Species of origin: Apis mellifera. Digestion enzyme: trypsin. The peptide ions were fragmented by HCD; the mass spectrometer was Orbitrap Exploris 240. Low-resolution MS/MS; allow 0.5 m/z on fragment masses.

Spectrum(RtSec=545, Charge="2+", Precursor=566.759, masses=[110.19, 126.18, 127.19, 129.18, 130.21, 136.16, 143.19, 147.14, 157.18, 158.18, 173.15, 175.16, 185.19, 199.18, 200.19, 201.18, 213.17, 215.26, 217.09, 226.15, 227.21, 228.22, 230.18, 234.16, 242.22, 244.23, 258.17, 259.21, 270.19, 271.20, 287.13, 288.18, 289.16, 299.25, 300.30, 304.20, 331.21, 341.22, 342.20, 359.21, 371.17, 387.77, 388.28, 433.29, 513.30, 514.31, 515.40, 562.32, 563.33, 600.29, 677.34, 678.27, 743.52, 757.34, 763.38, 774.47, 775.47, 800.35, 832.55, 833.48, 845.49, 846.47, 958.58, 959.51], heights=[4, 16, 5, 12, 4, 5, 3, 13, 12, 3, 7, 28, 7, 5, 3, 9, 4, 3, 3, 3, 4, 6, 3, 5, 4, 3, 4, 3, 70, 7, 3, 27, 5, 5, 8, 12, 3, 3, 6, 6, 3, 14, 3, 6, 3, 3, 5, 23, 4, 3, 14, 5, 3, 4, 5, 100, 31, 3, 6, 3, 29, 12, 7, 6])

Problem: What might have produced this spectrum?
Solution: SSLAPDEEER
Reliability: 0.99

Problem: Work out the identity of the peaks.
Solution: 147.14: a2 | 157.18: y1-H2O or b2-H2O | 175.16: b2 or y1 | 270.19: b3-H2O | 288.18: b3 | 304.20: y2 | 331.21: a4 | 341.22: b4-H2O | 359.21: b4 | 387.77: y6^2 | 433.29: y3 | 562.32: y4 | 563.33: y4 iso1 | 677.34: y5 | 678.27: y5 iso1 | 757.34: y6-NH3 | 774.47: y6 | 775.47: y6 iso1 | 845.49: y7 | 846.47: y7 iso1

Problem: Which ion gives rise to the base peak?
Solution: mz=774.47; ion=y6; description=the last 6 residues (PDEEER), charge 1+

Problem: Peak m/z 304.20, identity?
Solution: m/z 304.20, ion y2, the last 2 residues (ER), charge 1+.

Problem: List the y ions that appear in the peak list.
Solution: y2, y3, y4, y5, y6 and y7.